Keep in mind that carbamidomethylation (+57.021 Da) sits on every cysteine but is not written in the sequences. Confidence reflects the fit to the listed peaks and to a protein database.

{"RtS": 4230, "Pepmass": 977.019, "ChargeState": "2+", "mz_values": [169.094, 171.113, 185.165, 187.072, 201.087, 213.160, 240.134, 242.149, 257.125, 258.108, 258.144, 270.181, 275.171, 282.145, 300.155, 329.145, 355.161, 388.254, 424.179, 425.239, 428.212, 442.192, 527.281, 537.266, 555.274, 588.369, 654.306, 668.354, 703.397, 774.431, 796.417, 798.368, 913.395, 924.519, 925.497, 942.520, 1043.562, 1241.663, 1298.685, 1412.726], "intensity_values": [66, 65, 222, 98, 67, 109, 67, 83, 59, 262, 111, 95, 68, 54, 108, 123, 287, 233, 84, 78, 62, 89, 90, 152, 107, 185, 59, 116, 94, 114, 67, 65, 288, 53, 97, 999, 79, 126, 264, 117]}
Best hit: VIGEAANGPTTPAADSILQK
Probability correct: 0.99
Could also be: n/a
Modifications: none; Share of listed intensity explained: 80%; Protein match: glutamate dehydrogenase [NAD(P)(+)] (g.38280, A0A1B6EWB4); Location: 387-406; Measured neutral mass: 1952.023 Da; Residues the ladder does not order: V1-I2, E4-A6, P9-T10, P12-A13, S16-I17, Q19-K20
Identified fragments:
ion	m/z
y9	942.520
internal-PAAD	355.161
y13	1298.685
internal-GEA	258.108
y3	388.254
a2	185.165
y5	588.369
y12	1241.663
internal-GEAA	329.145
y14	1412.726
y7	774.431
y2-NH3	258.144
b2	213.160
internal-IGE	300.155
internal-PAADSI	555.274
internal-GE	187.072
y9-NH3	925.497
b3	270.181
y6	703.397
internal-PAADS	442.192
internal-LQ	242.149
y10	1043.562
y2	275.171
internal-EA	201.087
internal-PAA	240.134
internal-IG	171.113
internal-AAN	257.125
internal-IGE-H2O	282.145
y9-H2O	924.519

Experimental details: Sample details: organism: Cuerna striata; material: spermatostyles (pooled from several males); extract: SDS-PAGE gel slice, in-gel tryptic digest; fraction: gel slice 4. The peptides result from digestion with trypsin. The instrument in this experiment was Orbitrap Fusion Lumos.